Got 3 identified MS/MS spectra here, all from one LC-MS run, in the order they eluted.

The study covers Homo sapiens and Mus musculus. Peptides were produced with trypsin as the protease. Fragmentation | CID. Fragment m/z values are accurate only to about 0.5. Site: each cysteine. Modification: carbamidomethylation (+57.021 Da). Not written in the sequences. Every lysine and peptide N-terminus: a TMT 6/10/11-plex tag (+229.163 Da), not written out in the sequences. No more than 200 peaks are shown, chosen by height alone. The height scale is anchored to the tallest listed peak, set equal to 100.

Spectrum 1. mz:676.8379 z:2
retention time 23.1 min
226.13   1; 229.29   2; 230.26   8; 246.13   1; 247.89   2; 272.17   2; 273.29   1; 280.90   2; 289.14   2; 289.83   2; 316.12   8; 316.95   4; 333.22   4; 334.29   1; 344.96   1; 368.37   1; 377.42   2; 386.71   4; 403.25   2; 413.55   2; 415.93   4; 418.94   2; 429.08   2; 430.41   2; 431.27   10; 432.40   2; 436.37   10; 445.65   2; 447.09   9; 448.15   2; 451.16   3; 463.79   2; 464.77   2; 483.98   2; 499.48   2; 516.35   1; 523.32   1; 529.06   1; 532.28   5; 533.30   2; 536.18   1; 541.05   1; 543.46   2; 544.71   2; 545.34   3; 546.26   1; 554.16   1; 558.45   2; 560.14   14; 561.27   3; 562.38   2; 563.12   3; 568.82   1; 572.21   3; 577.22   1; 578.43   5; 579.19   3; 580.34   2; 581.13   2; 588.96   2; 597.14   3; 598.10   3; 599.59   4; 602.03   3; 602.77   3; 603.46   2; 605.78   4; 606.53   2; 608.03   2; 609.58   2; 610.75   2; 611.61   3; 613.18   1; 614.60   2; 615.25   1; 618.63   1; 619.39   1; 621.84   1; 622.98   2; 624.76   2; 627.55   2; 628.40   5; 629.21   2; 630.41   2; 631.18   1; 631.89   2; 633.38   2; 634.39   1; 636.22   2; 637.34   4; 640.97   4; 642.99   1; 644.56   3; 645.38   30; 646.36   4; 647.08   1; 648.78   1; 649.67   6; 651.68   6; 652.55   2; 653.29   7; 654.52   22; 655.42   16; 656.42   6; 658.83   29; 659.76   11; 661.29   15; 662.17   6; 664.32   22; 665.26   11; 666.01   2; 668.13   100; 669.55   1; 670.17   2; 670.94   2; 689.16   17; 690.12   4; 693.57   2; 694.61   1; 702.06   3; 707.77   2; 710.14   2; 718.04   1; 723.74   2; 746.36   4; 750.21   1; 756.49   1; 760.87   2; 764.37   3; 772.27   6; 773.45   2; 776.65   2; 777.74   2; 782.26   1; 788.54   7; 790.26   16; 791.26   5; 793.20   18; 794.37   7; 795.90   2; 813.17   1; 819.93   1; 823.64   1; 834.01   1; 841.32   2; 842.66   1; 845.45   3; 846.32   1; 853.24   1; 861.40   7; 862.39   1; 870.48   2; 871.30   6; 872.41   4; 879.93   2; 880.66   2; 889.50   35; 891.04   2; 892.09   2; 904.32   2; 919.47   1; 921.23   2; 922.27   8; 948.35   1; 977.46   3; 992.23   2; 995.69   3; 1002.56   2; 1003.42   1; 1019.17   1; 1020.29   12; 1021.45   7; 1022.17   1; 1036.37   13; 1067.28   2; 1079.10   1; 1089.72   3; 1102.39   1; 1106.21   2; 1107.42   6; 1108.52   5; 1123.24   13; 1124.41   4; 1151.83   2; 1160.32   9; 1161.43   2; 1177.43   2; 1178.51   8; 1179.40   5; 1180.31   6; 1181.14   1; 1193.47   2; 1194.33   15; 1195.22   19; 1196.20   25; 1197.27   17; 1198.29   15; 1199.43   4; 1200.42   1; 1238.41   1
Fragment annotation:
316.12  y3-NH3
333.22  y3
403.25  a2
431.27  b2
432.40  b2 M+1
447.09  y4-NH3
448.15  y4-NH3 M+1
532.28  a3
560.14  b3
561.27  b3 M+1
563.12  y5
661.29  a4
664.32  y6
665.26  y6 M+1
668.13  precursor-H2O^2
689.16  b4
690.12  b4 M+1
772.27  b5-H2O
773.45  b5-H2O M+1
790.26  b5
791.26  b5 M+1
793.20  y7
794.37  y7 M+1
871.30  b6-H2O
889.50  b6
922.27  y8
1020.29  b7
1021.45  b7 M+1
1036.37  y9
1107.42  b8
1108.52  b8 M+1
1160.32  b9-H2O
1178.51  b9
1179.40  b9 M+1
Rank 1: SNEETVMSAR (0.99)
Elemental formula: C51[13C]4H94N15[15N]O21S | Protein match: Nuclear speckle splicing regulatory protein 1 (Nsrp1, Q5NCR9) | Protein's organism: Mus musculus | Neutral mass: 1351.661 Da

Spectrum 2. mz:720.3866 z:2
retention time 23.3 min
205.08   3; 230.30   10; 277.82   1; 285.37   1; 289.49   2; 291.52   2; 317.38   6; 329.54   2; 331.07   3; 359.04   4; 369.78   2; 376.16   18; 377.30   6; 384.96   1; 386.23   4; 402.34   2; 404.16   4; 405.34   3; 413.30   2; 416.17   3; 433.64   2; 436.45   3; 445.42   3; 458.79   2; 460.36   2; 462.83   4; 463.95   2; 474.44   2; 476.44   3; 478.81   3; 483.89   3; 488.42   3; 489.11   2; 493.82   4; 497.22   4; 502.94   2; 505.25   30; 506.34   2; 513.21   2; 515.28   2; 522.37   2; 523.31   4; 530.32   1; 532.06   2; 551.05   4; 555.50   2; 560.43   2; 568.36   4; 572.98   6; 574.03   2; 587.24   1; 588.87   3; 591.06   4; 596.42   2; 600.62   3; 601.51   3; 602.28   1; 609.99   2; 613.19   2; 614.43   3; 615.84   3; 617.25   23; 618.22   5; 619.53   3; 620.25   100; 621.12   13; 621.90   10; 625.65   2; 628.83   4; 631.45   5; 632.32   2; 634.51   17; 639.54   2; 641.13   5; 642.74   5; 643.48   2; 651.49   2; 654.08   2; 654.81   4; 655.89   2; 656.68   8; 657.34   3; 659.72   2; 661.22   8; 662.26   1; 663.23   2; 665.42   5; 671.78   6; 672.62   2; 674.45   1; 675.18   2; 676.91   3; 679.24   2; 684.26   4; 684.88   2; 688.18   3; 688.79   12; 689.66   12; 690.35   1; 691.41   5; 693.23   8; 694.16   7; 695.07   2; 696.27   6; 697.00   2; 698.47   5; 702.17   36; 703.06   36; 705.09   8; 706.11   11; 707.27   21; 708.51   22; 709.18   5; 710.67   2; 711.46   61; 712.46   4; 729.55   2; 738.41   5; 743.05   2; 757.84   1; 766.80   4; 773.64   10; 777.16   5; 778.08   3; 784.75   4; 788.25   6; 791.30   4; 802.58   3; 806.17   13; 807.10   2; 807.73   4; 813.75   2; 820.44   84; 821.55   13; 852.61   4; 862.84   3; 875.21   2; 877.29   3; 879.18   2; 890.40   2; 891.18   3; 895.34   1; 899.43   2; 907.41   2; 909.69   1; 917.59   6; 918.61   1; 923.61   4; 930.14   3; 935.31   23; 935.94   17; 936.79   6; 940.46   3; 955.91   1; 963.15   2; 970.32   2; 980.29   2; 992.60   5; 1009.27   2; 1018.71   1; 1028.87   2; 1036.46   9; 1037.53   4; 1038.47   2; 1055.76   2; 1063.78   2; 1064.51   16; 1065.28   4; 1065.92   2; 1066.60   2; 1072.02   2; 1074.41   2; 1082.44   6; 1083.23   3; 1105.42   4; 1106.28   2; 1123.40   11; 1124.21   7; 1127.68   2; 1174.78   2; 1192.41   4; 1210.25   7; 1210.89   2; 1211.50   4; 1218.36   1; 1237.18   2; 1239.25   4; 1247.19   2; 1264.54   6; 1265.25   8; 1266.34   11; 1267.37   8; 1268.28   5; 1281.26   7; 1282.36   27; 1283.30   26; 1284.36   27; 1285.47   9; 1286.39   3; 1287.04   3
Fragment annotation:
376.16  y1 or a2
386.23  b2-H2O
404.16  b2
505.25  y2 or b3
617.25  y3-NH3
618.22  y3-NH3 M+1
620.25  b4
621.12  b4 M+1
634.51  y3
707.27  b5
711.46  precursor-H2O^2
806.17  b6
807.10  b6 M+1
820.44  y5
821.55  y5 M+1
935.31  b7 or y6
1036.46  y7
1037.53  y7 M+1
1064.51  b8
1123.40  y8
1124.21  y8 M+1
Rank 1: SSTDSVEEK (0.99)
Elemental formula: C54[13C]8H104N12[15N]2O24 | Protein match: Rab effector MyRIP (Myrip, Q8K3I4) | Protein's organism: Mus musculus | Neutral mass: 1438.759 Da

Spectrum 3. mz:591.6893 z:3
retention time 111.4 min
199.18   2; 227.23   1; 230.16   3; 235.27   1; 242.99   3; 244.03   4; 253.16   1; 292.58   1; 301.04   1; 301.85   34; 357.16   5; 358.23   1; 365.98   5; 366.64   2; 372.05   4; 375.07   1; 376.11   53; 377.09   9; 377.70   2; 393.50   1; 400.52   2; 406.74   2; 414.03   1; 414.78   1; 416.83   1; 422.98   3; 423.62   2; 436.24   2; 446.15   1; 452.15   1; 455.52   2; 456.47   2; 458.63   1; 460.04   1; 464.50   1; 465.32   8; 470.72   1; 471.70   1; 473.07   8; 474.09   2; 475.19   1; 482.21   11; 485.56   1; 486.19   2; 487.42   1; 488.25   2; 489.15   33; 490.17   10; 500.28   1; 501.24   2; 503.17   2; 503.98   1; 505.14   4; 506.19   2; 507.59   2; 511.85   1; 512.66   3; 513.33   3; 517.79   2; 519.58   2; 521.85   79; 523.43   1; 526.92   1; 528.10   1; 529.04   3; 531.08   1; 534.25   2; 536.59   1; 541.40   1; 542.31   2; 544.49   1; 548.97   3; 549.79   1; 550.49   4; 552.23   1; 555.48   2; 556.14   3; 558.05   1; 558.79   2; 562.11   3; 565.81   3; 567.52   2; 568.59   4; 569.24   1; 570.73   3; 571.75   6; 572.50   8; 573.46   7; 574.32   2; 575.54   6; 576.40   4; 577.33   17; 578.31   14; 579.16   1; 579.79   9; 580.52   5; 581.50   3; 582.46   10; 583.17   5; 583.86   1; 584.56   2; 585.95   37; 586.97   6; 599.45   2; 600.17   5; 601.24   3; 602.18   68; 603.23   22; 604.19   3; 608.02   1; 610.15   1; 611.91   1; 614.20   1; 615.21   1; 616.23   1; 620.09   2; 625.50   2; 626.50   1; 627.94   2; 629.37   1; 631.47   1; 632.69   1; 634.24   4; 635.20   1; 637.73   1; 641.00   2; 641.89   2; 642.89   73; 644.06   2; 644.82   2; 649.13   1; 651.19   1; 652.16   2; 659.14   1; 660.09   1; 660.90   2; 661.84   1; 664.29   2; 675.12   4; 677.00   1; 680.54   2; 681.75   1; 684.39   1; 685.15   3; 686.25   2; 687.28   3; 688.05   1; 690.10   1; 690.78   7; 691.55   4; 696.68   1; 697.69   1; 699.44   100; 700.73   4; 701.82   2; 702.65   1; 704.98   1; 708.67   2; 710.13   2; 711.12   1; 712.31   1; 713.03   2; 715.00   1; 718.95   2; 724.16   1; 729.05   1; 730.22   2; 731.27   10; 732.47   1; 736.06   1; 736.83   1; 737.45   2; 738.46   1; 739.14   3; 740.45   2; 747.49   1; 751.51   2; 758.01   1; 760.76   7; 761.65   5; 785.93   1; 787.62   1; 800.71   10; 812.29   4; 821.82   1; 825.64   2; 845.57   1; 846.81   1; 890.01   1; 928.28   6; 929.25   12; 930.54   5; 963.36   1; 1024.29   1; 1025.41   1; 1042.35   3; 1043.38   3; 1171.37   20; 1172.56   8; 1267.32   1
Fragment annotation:
301.85  y3^2
376.11  y1
377.09  y1 M+1
489.15  y2
490.17  y2 M+1
521.85  b7^2
577.33  b8-H2O^2
583.17  b3-NH3
600.17  b3
602.18  y3
603.23  y3 M+1
642.89  b9^2
699.44  b10^2
731.27  y4
732.47  y4 M+1
928.28  b6
1042.35  b7
1043.38  b7 M+1
1171.37  b8
1172.56  b8 M+1
Rank 1: QELVTQNELLK (0.99)
Elemental formula: C73[13C]8H139N17[15N]2O24 | Neutral mass: 1772.046 Da